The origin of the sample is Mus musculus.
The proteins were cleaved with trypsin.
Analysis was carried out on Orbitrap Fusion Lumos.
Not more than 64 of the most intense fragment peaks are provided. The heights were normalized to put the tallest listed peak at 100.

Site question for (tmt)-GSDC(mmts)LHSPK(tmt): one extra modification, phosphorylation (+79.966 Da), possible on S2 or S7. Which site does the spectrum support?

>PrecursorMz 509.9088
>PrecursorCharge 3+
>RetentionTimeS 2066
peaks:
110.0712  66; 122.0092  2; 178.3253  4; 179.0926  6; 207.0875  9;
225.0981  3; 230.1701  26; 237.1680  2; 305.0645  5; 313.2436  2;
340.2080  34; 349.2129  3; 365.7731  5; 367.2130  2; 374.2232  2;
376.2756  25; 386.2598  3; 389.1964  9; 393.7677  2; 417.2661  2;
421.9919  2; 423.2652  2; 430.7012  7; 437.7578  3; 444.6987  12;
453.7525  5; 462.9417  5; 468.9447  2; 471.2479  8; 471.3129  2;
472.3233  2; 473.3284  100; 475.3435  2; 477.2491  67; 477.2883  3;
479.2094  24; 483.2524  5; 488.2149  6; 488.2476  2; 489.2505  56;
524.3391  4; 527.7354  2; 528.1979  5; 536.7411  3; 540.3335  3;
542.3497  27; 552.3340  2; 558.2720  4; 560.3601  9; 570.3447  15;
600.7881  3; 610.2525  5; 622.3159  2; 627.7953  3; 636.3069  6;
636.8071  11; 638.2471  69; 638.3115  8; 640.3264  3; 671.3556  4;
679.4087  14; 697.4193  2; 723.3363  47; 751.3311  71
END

b3 at 489.2505, b4 at 638.2471 and b5 at 751.3311 can be matched with the modification on S7, but not with it on S2. Site assignment: S7 ((tmt)-GSDC(mmts)LHS(ph)PK(tmt)).

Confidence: secure, 99%
Explained peaks: immonium H at 110.07 | tag ion at 230.17 | y2(2+) at 237.17 | HS(ph) internal at 305.06 | y4-H3PO4(2+) at 340.21 | b2 at 374.22 | y1 at 376.28 | y4(2+) at 389.20 | b6(2+) at 444.70 | y2 at 473.33 | precursor-H3PO4(3+) at 477.25 | b7-H3PO4(2+) at 479.21 | b3 at 489.25 | b8-H3PO4(2+) at 527.74 | b7(2+) at 528.20 | y3-H3PO4 at 542.35 | a4 at 610.25 | y3-H2O at 622.32 | b4 at 638.25 | y3 at 640.33 | y4-H3PO4 at 679.41 | a5 at 723.34 | b5 at 751.33